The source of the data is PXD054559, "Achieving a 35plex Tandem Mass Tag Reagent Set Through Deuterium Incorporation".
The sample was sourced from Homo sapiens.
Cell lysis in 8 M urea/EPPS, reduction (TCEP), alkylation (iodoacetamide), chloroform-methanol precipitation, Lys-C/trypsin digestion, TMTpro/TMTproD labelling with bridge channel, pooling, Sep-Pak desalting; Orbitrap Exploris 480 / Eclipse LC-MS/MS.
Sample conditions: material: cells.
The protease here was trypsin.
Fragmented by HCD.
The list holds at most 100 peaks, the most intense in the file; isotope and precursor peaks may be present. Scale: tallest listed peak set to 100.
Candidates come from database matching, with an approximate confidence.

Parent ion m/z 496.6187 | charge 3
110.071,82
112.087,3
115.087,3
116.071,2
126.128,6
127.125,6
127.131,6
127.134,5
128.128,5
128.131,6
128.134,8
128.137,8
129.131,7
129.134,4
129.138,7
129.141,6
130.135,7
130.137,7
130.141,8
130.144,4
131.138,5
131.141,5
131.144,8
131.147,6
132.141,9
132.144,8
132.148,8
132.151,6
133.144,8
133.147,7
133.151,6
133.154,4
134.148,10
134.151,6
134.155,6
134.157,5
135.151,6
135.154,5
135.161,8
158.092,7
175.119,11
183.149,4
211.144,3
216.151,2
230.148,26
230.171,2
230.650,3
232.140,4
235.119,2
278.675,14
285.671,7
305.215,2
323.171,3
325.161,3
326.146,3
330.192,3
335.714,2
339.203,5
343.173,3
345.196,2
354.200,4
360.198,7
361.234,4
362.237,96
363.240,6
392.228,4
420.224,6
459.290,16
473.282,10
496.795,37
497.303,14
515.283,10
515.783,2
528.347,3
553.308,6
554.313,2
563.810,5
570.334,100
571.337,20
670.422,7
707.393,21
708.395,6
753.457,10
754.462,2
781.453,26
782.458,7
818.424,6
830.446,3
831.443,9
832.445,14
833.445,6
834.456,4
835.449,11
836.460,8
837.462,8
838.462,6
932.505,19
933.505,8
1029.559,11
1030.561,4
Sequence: (tmtpro)-GPPPQHPLQGR
Certainty: very strong
Close rivals: none close
Mods: a TMTpro tag on the N-terminus
Chemical formula: C60[13C]7H107N19[15N]2O17
Intensity explained: 83%
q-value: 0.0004
Protein: Tetratricopeptide repeat protein 14 (TTC14, Q96N46)
Species: Homo sapiens
Peak assignments:
570.334 → y5
362.237 → b1
110.071 → imm. H
781.453 → b5
707.393 → y6
571.337 → y5+i
932.505 → y8
459.290 → b2
835.449 → y7
175.119 → y1
1029.559 → y9
753.457 → a5
515.283 → y9(2+)
473.282 → y4
134.148 → tag reporter
132.141 → tag reporter
133.144 → tag reporter
130.141 → tag reporter
132.148 → tag reporter
131.144 → tag reporter
135.161 → tag reporter
128.134 → tag reporter
132.144 → tag reporter
933.505 → y8+i
836.460 → y7+i
128.137 → tag reporter
837.462 → y7+2i
782.458 → b5+i
129.138 → tag reporter
130.135 → tag reporter
130.137 → tag reporter
129.131 → tag reporter
133.147 → tag reporter
158.092 → y1-NH3
285.671 → y5(2+)
360.198 → y3
553.308 → y5-NH3
708.395 → y6+i
131.147 → tag reporter
133.151 → tag reporter
129.141 → tag reporter
128.131 → tag reporter
135.151 → tag reporter
818.424 → y7-NH3
126.128 → tag reporter
420.224 → internal PPPQ
127.125 → tag reporter
127.131 → tag reporter
134.151 → tag reporter
134.155 → tag reporter
363.240 → b1+i
838.462 → y7+3i
132.151 → tag reporter
131.141 → tag reporter
127.134 → tag reporter
128.128 → tag reporter
135.154 → tag reporter
134.157 → tag reporter
339.203 → internal PLQ
131.138 → tag reporter
563.810 → y10(2+)
129.134 → tag reporter
130.144 → tag reporter
1030.561 → y9+i
183.149 → internal PL-CO
133.154 → tag reporter
354.200 → y6(2+)
232.140 → y2
323.171 → internal PPQ
343.173 → y3-NH3
528.347 → a3
211.144 → internal PL
112.087 → imm. R-NH3
754.462 → a5+i
235.119 → internal HP
305.215 → tag ion
554.313 → y5-NH3+i
515.783 → y9(2+)+i